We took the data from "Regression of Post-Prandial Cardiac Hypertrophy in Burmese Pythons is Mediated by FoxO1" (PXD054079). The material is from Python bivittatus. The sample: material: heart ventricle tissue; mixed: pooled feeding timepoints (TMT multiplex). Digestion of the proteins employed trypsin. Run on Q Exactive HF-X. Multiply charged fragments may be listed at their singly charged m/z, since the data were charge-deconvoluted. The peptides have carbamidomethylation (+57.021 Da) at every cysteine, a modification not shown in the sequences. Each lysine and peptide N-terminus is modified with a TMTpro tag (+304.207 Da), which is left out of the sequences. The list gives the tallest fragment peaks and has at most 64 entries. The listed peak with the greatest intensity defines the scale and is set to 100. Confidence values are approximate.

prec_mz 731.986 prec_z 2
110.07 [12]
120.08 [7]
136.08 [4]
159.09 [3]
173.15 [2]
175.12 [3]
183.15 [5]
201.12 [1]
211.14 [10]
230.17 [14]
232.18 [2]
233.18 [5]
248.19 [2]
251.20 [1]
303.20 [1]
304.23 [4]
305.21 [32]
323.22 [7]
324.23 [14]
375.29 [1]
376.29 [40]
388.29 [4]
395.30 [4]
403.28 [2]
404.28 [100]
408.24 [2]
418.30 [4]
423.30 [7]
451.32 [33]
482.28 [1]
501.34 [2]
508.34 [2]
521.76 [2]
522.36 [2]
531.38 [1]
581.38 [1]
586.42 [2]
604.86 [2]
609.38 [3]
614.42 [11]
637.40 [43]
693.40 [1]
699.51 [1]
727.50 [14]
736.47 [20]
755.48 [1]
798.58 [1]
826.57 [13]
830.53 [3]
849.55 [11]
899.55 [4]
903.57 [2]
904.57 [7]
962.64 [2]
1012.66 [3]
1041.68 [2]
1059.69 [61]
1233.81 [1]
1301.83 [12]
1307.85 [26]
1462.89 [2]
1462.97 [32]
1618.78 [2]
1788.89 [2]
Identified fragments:
y1	451.32
y2	637.40
y3	736.47
y4	849.55
y5	962.64
y6	1059.69
b1	404.28
b2	501.34
b3	614.42
b4	727.50
b5	826.57
b6	1012.66
a1	376.29
a3	586.42
a4	699.51
a5	798.58
prec	1462.97
int PL-28	183.15
int PL	211.14
int PLL	324.23
int PLLV	423.30
int PLLVW	609.38
immonium W	159.09
cleaved tag	305.21
Shortlist:
- VPLLVWK	99%
Modified residues: only the fixed ones | Chemical formula: C60[13C]14H121N11[15N]4O14 | Calculated monoisotopic mass: 1461.9569 Da | Explained intensity: 75% | Bonds covered: 6 of 6 | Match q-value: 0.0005 | Protein match: Huntingtin (HTT, A0A9F5J5A1) | Residues: 2284-2290